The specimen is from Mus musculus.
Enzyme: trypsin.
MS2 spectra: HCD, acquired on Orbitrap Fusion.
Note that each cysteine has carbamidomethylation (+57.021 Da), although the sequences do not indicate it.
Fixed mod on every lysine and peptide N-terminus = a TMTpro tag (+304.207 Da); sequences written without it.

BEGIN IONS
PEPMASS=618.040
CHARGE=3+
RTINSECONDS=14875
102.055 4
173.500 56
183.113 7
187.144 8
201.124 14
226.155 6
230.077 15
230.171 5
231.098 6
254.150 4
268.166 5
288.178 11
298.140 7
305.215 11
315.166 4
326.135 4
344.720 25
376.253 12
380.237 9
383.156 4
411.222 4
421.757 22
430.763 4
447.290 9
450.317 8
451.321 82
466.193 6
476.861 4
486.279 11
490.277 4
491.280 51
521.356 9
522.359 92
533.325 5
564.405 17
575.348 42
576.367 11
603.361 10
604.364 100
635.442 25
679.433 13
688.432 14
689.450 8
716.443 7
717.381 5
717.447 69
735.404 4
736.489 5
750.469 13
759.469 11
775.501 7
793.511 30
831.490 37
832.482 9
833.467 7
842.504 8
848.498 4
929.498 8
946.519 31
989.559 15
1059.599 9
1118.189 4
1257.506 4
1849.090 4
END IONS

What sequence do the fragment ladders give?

A precursor at m/z 618.040 with charge 3+ means a neutral mass of 1851.098 Da.

y series, C-terminal residue first, counted from water plus a proton (19.018):
y1 451.321: +432.303 = K(+304.21)
y2 564.405: +113.084 = L/I
y3 679.433: +115.028 = D
y4 750.469: +71.036 = A
Remainder from the last y ion to MH+: 1101.64 = a stretch that the mass alone does not identify

b series | from N-terminus | start H+ (1.007):
b1 376.253: +375.246 = A with the terminal +304.21
b2 447.290: +71.037 = A
b3 575.348: +128.058 = Q
b4 688.432: +113.084 = L/I
b5 759.469: +71.037 = A
b7 989.559: +230.090 = tentatively E + T, or M + V, order unknown

From b 989.559, y 750.469 and the neutral mass: 113.08 = L/I

Together the steps give AAQLA[gap 230.090]LADLK, with each open stretch written as its mass. L = Leu or Ile.

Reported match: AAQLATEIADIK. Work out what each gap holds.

TE accounts for the 230.090 gap (calc. 230.090).
Its calculated mass is 1851.096 Da, and the precursor gives 1851.098.

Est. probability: 0.99
Assignments: imm. E = 102.055; whole tag = 305.215; b1 = 376.253; b2 = 447.290; y1 = 451.321; y2 = 564.405; b3 = 575.348; y3 = 679.433; b4 = 688.432; y4 = 750.469; b5 = 759.469; b6-H2O = 842.504; b7 = 989.559